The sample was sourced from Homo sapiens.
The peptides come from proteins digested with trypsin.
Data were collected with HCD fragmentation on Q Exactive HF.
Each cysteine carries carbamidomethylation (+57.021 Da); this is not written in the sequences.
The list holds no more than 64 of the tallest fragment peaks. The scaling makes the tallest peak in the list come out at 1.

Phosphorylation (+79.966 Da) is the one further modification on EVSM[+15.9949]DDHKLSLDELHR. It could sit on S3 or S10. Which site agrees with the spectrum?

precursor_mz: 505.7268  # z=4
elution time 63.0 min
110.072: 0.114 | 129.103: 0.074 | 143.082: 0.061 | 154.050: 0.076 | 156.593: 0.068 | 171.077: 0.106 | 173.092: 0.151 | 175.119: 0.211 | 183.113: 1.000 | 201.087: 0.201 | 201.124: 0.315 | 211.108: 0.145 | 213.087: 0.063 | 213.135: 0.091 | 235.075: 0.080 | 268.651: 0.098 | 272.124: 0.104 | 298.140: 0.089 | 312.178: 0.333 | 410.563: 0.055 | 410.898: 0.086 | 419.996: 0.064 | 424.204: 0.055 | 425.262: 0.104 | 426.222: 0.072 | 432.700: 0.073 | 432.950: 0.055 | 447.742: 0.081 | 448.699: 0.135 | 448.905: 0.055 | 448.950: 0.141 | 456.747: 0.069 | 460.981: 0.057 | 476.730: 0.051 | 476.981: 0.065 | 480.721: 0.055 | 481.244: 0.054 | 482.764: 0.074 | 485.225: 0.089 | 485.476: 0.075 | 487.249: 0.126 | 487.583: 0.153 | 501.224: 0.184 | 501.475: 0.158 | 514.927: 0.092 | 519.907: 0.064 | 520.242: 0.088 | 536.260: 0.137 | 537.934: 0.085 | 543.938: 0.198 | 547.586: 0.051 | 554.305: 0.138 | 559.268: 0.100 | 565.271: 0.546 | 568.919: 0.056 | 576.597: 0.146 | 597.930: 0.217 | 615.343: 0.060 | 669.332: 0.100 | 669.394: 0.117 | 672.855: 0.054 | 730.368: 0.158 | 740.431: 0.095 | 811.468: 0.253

Site: S10. Peptide: EVSM[+15.9949]DDHKLS[+79.9663]LDELHR. Putting the modification on S10 matches y12+++ at 519.907 and y13+++ at 568.919; putting it on S3 does not.

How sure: 99%
Identified fragments: {"immonium H": 110.072, "y2++": 156.593, "y1": 175.119, "a2": 201.124, "b2-H2O": 211.108, "y3++": 213.135, "y4-H2O++": 268.651, "b3-H2O": 298.140, "y2": 312.178, "y3": 425.262, "y7-H3PO4++": 426.222, "y14++++": 448.699, "y14++++ M+1": 448.950, "y8-H3PO4++": 482.764, "parent-H2O++++": 501.224, "parent-NH3++++": 501.475, "y12+++": 519.907, "y12+++ M+1": 520.242, "y4": 554.305, "y13+++": 568.919, "y14+++": 597.930, "y10-H3PO4++": 615.343, "y5": 669.332, "y11-H3PO4++": 672.855, "y12-H3PO4++": 730.368}